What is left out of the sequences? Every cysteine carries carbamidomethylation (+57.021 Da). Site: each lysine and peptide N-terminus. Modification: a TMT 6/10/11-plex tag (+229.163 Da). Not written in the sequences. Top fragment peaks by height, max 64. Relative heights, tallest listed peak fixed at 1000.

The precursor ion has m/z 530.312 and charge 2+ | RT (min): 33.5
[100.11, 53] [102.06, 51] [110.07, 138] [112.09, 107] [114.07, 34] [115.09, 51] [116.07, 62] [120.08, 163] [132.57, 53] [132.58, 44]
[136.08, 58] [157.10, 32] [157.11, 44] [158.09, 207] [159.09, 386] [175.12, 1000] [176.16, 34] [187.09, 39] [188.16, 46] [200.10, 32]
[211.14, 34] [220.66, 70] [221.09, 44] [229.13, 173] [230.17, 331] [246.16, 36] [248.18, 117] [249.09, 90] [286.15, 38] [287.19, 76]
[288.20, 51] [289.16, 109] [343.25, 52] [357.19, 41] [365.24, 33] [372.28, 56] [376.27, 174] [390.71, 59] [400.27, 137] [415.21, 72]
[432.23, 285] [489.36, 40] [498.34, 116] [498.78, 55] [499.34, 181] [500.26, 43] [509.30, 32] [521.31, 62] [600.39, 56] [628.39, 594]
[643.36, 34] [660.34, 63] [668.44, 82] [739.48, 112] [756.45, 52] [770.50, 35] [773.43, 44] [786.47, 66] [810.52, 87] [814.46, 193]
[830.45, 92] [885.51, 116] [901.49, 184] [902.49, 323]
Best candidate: GLVEWAR 0.99
Modifications: only the fixed ones; Theoretical neutral mass: 1058.6076 Da; Neutral mass: 1058.609 Da; Order not fixed by the main ion series: none
Fragment assignments: {"E immonium": 102.06, "R-NH3 immonium": 112.09, "y1-H2O+": 157.11, "y1-NH3+": 158.09, "W immonium": 159.09, "y1+": 175.12, "y2-NH3+": 229.13, "tag ion": 230.17, "y2+": 246.16, "b1+": 287.19, "a2+": 372.28, "b2+": 400.27, "y3-NH3+": 415.21, "y3+": 432.23, "b3+": 499.34, "precursor-H2O++": 521.31, "a4+": 600.39, "b4+": 628.39, "y5+": 660.34, "y6+": 773.43, "a5+": 786.47, "b5+": 814.46, "b6+": 885.51}

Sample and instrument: The sample derives from Oceanidesulfovibrio marinus. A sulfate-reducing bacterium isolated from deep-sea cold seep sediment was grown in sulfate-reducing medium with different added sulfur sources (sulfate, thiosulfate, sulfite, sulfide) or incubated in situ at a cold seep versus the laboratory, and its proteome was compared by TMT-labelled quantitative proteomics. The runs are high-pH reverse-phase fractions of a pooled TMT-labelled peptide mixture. Sample conditions: run type: fraction series; strain: CS1; material: cells. Proteolytic enzyme: trypsin. Note that the data were acquired on Q Exactive Plus with HCD fragmentation.